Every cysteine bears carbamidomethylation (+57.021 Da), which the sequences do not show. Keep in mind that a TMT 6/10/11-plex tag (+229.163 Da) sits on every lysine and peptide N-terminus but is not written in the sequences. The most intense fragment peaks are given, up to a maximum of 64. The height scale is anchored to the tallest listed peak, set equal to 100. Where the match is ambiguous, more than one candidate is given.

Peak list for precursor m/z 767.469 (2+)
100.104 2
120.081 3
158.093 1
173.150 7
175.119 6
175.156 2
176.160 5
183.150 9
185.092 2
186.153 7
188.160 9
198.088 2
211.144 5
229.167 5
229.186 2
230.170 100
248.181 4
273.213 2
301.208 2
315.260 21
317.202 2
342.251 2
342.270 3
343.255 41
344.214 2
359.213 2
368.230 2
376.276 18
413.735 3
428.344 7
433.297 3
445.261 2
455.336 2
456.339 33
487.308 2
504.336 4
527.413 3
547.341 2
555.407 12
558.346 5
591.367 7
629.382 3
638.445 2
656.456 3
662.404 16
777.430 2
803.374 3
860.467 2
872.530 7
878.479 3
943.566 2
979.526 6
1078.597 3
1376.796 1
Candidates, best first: {"LLVTTDASQK": "almost certain"}
Mods: only the fixed ones; Elemental formula: C62[13C]8H122N14[15N]2O21; Matched intensity: 73%; Backbone bonds with an ion: 9 of 9; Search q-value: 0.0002; Residues whose order the peaks leave open: none
Ion assignments: 376.276 -> y1, 504.336 -> y2, 591.367 -> y3, 662.404 -> y4, 777.430 -> y5, 878.479 -> y6, 979.526 -> y7, 1078.597 -> y8, 343.255 -> b1, 456.339 -> b2, 555.407 -> b3, 656.456 -> b4, 872.530 -> b6, 943.566 -> b7, 487.308 -> y2-NH3, 860.467 -> y6-H2O, 638.445 -> b4-H2O, 315.260 -> a1, 428.344 -> a2, 527.413 -> a3, 230.170 -> intact tag

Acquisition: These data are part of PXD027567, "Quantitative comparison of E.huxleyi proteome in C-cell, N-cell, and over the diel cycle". Derived from Emiliania huxleyi. The peptides come from proteins digested with trypsin. Instrument: Q Exactive HF; fragmentation: HCD.